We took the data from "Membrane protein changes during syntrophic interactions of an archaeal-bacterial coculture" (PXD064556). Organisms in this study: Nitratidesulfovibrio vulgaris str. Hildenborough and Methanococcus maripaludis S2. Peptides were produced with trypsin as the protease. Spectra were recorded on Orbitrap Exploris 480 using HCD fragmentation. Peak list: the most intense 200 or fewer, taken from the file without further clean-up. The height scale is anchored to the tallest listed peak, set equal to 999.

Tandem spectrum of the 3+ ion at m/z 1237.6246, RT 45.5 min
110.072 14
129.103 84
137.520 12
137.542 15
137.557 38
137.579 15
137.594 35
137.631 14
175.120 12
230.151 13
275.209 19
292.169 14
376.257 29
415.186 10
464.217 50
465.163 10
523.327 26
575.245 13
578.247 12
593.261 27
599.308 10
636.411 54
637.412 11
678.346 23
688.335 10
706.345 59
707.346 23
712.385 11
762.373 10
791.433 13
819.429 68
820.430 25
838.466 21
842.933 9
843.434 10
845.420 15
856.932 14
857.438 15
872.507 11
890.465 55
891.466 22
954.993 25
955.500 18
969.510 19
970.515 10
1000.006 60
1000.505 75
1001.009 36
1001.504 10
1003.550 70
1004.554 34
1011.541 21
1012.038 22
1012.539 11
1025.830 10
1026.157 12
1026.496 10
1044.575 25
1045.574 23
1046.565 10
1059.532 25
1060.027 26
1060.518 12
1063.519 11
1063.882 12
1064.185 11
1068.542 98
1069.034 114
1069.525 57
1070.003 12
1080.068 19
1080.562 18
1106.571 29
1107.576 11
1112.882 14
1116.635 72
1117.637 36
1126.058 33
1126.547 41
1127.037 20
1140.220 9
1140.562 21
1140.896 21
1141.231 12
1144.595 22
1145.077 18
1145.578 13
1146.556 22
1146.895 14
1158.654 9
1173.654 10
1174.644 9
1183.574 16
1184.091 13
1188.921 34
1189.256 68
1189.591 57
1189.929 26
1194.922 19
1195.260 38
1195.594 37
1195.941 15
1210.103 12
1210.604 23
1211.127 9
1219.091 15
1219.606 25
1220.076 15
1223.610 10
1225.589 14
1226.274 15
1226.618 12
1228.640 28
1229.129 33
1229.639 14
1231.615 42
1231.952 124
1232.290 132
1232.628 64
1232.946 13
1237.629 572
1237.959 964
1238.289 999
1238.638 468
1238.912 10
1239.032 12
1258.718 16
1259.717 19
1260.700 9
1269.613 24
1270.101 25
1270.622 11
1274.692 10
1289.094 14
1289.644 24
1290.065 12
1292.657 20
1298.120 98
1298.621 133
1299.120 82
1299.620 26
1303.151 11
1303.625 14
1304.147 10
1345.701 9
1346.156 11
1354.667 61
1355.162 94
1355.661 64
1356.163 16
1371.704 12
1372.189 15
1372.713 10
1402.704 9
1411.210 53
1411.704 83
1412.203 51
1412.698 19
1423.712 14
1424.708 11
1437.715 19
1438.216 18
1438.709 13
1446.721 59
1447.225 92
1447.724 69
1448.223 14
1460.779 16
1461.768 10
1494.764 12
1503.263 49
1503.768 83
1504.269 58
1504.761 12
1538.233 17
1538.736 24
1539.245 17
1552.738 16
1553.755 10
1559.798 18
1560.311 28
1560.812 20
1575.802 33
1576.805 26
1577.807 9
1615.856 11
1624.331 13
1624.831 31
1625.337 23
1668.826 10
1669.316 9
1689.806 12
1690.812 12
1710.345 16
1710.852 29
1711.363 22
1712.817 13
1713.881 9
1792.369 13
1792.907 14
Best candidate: KYGDEILALLGTADDHPVLHEMWHMSDLFTKK [99%]
Modified residues: none | Molecular formula: C168H256N42O49S2 | Theoretical neutral mass: 3709.8273 Da | Mass error: +6.7 ppm | Bonds covered: 27 of 31 | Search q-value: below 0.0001 | Measured neutral mass: 3709.852 Da | Residues whose order the peaks leave open: G3-D4, P17-V18, S26-D27
Identified fragments: 275.209 y2+ +KK | 376.257 y3+ +T | 523.327 y4+ +F | 636.411 y5+ +L | 838.466 y7+ +SD | 969.510 y8+ +M | 1106.571 y9+ +H | 1292.657 y10+ +W | 1423.712 y11+ +M | 1552.738 y12+ +E | 1689.806 y13+ +H | 1000.006 y16++ +PVL | 1068.542 y17++ +H | 1126.058 y18++ +D | 1183.574 y19++ +D | 1219.091 y20++ +A | 1269.613 y21++ +T | 1298.120 y22++ +G | 1354.667 y23++ +L | 1411.210 y24++ +L | 1446.721 y25++ +A | 1503.263 y26++ +L | 1559.798 y27++ +I | 1624.331 y28++ +E | 1710.345 y30++ +GD | 1194.922 y31+++ +Y | 292.169 b2+ +KY | 464.217 b4+ +GD | 593.261 b5+ +E | 706.345 b6+ +I | 819.429 b7+ +L | 890.465 b8+ +A | 1003.550 b9+ +L | 1116.635 b10+ +L | 1173.654 b11+ +G | 1274.692 b12+ +T | 1460.779 b14+ +AD | 1575.802 b15+ +D | 856.932 b16++ +H | 954.993 b18++ +PV | 1011.541 b19++ +L | 1080.068 b20++ +H | 1144.595 b21++ +E | 1210.103 b22++ +M | 1303.151 b23++ +W | 1538.233 b27++ | 129.103 y1-H2O+ | 1059.532 y17-H2O++ | 1289.094 y22-H2O++ | 1346.156 y23-NH3++ | 1402.704 y24-NH3++ | 1437.715 y25-H2O++ | 1494.764 y26-NH3++ | 137.579 b2-H2O++ | 575.245 b5-H2O+ | 688.335 b6-H2O+ | 1792.907 b17-NH3+ | 678.346 a6+ | 791.433 a7+ | 1231.615 precursor-H2O+++ | 1231.952 precursor-NH3+++ | 1237.629 precursor+++ | 230.151 int TK | 415.186 int GDEI | 465.163 int YGDE | 110.072 immonium H | 637.412 y5+ isotope | 707.346 b6+ isotope | 820.430 b7+ isotope | 857.438 b16++ isotope | 891.466 b8+ isotope | 955.500 b18++ isotope | 970.515 y8+ isotope | 1000.505 y16++ isotope | 1001.009 y16++ 2nd isotope | 1001.504 y16++ 3rd isotope | 1004.554 b9+ isotope | 1012.038 b19++ isotope | 1012.539 b19++ 2nd isotope | 1060.027 y17-H2O++ isotope | 1069.034 y17++ isotope | 1080.562 b20++ isotope | 1107.576 y9+ isotope | 1117.637 b10+ isotope | 1195.260 y31+++ isotope | 1195.594 y31+++ 2nd isotope | 1210.604 b22++ isotope | 1232.290 precursor-NH3+++ isotope | 1232.628 precursor-NH3+++ 2nd isotope | 1237.959 precursor+++ isotope | 1238.289 precursor+++ 2nd isotope | 1298.621 y22++ isotope | 1299.120 y22++ 2nd isotope | 1299.620 y22++ 3rd isotope | 1355.162 y23++ isotope | 1355.661 y23++ 2nd isotope | 1356.163 y23++ 3rd isotope | 1411.704 y24++ isotope | 1412.203 y24++ 2nd isotope | 1412.698 y24++ 3rd isotope | 1424.708 y11+ isotope | 1438.216 y25-H2O++ isotope | 1438.709 y25-H2O++ 2nd isotope | 1447.225 y25++ isotope | 1447.724 y25++ 2nd isotope | 1448.223 y25++ 3rd isotope | 1503.768 y26++ isotope | 1504.269 y26++ 2nd isotope | 1504.761 y26++ 3rd isotope | 1538.736 b27++ isotope | 1539.245 b27++ 2nd isotope | 1560.311 y27++ isotope | 1560.812 y27++ 2nd isotope | 1576.805 b15+ isotope | 1577.807 b15+ 2nd isotope | 1624.831 y28++ isotope | 1625.337 y28++ 2nd isotope | 1690.812 y13+ isotope | 1710.852 y30++ isotope | 1711.363 y30++ 2nd isotope